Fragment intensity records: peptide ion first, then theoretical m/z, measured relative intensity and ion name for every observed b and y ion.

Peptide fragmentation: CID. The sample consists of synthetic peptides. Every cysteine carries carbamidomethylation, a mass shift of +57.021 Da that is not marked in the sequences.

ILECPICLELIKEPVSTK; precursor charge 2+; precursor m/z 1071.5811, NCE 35
335.193 | 8 y3
356.218 | 2 b3
434.261 | 2 y4
516.249 | 9 b4
531.314 | 58 y5
613.301 | 12 b5
628.877 | 1 y11^2+
660.356 | 26 y6
708.892 | 4 y12^2+
726.385 | 18 b6
765.434 | 6 y13^2+
788.451 | 68 y7
806.428 | 1 b13^2+
813.960 | 58 y14^2+
854.954 | 1 b14^2+
886.416 | 23 b7
893.976 | 100 y15^2+
901.535 | 37 y8
904.488 | 2 b15^2+
948.004 | 1 b16^2+
958.497 | 60 y16^2+
998.528 | 4 b17^2+
999.500 | 20 b8
1014.619 | 51 y9
1128.543 | 22 b9
1143.662 | 31 y10
1241.627 | 25 b10
1256.746 | 34 y11
1354.711 | 29 b11
1416.777 | 49 y12
1482.806 | 6 b12
1529.861 | 7 y13
1611.849 | 52 b13
1626.913 | 79 y14
1786.944 | 5 y15
1807.970 | 14 b15
1895.002 | 3 b16
1915.987 | 3 y16

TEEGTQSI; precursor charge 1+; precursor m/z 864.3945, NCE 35
347.193 | 12 y3
360.140 | 8 b3
417.162 | 5 b4
448.240 | 4 y4
505.262 | 18 y5
518.209 | 15 b5
634.304 | 100 y6
646.268 | 77 b6
733.300 | 74 b7
763.347 | 1 y7

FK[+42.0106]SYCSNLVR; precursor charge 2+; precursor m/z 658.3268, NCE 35
274.187 | 4 y2
318.181 | 31 b2
387.271 | 4 y3
405.213 | 13 b3
501.314 | 3 y4
521.737 | 1 b8^2+
568.277 | 2 b4
584.793 | 10 y9^2+
588.346 | 12 y5
728.307 | 2 b5
748.377 | 18 y6
911.440 | 22 y7
929.382 | 1 b7
998.472 | 100 y8
1042.466 | 2 b8
1141.535 | 4 b9

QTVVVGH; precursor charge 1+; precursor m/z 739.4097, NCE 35
213.098 | 20 y2
230.114 | 2 b2
312.167 | 100 y3
329.182 | 7 b3
411.235 | 75 y4
428.250 | 24 b4
510.303 | 53 y5
527.319 | 35 b5
584.340 | 77 b6
611.351 | 12 y6

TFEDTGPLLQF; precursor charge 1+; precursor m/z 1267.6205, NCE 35
407.229 | 2 y3
594.241 | 1 b5
617.366 | 23 y5
651.262 | 2 b6
674.387 | 18 y6
775.435 | 11 y7
861.399 | 17 b8
890.462 | 6 y8
974.483 | 100 b9
1019.504 | 7 y9
1102.542 | 77 b10

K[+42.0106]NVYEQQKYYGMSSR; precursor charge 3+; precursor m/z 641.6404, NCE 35
240.615 | 5 y4^2+
285.156 | 16 b2
349.183 | 4 y3
384.224 | 18 b3
432.189 | 1 y7^2+
480.223 | 4 y4
496.237 | 8 y8^2+
530.775 | 2 b8^2+
537.245 | 36 y5
547.287 | 4 b4
560.266 | 2 y9^2+
612.306 | 12 b9^2+
624.296 | 10 y10^2+
676.330 | 5 b5
688.817 | 19 y11^2+
693.838 | 4 b10^2+
700.308 | 34 y6
722.349 | 2 b11^2+
770.348 | 100 y12^2+
787.869 | 2 b12^2+
804.389 | 3 b6
819.883 | 66 y13^2+
863.372 | 24 y7
876.904 | 21 y14^2+
932.447 | 7 b7
991.467 | 4 y8
1060.542 | 3 b8
1119.525 | 1 y9

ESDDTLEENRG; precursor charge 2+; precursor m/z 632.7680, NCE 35
217.082 | 2 b2
232.140 | 6 y2
302.638 | 1 y5^2+
332.109 | 2 b3
346.183 | 18 y3
359.180 | 2 y6^2+
447.136 | 6 b4
467.217 | 9 y8^2+
475.226 | 52 y4
524.731 | 10 y9^2+
548.183 | 10 b5
568.247 | 16 y10^2+
595.252 | 44 b10^2+
604.269 | 100 y5
661.268 | 9 b6
717.353 | 35 y6
790.310 | 9 b7
818.400 | 19 y7
919.353 | 7 b8
933.427 | 3 y8
1033.396 | 3 b9
1048.454 | 7 y9